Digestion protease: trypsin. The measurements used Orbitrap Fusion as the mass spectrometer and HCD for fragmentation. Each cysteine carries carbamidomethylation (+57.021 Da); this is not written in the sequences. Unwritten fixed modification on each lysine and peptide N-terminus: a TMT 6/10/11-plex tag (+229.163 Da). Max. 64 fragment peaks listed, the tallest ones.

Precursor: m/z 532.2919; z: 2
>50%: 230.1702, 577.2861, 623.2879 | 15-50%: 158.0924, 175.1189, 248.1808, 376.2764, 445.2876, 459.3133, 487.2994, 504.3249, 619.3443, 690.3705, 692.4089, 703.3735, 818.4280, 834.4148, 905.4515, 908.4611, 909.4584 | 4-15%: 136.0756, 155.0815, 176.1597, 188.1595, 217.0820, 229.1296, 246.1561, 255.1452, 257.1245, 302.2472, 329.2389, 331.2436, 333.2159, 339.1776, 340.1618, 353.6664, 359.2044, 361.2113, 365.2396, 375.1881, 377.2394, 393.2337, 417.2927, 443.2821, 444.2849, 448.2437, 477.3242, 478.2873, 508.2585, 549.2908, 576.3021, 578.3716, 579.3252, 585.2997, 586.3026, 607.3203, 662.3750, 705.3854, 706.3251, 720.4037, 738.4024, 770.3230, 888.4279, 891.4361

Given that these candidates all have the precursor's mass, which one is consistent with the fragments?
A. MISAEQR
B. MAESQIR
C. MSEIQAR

MSEIQAR, choice C. In terms of matched b and y ions, the counts are 3 for A, 3 for B and 9 for C.

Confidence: confident, 99%
Peaks accounted for: 230.17 [intact tag], 577.29 [b3], 175.12 [y1], 690.37 [b4], 158.09 [y1-NH3], 487.30 [y4], 703.37 [y6], 818.43 [b5], 549.29 [a3], 361.21 [b1], 246.16 [y2], 448.24 [b2], 662.38 [a4], 229.13 [y2-NH3], 333.22 [a1]